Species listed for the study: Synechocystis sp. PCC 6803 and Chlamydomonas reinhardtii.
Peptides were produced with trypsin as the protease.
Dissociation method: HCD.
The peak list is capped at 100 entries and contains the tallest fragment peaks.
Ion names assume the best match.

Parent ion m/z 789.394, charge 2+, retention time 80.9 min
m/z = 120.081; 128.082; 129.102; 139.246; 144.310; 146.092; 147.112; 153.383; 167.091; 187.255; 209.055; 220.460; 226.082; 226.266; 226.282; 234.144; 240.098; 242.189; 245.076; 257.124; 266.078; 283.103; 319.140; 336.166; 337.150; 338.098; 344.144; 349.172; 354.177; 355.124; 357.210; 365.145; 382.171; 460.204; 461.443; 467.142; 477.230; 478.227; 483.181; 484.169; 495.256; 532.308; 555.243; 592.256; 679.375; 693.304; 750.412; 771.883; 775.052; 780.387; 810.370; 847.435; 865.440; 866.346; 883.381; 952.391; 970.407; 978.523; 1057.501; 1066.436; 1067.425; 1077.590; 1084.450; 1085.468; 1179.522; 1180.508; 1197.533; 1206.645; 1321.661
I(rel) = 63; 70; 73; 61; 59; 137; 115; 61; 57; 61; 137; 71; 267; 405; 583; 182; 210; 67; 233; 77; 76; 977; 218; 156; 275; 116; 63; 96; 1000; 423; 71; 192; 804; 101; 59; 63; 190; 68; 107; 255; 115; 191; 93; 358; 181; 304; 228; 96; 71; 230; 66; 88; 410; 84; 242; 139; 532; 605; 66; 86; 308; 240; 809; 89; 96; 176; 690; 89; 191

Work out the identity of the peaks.
y9 at 978.523 | b3-NH3 at 355.124 | y8 at 865.440 | b4-NH3 at 484.169 | y10 at 1077.590 | precursor-H2O 2+ at 780.387 | y7 at 750.412 | internal FGN at 319.140 | b2-NH3 at 240.098 | y12 at 1321.661 | y5 at 532.308 | y6 at 679.375 | y1 at 147.112 | b4-H2O at 483.181 | y11 at 1206.645 | y8-H2O at 847.435 | b2 at 257.124 | y1-H2O at 129.102 | F immonium at 120.081 | internal DEV at 344.144

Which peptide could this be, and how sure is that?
{"QQDEVIDAFGNTIK": "confident"}

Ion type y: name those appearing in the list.
y1, y5, y6, y7, y8, y9, y10, y11 and y12.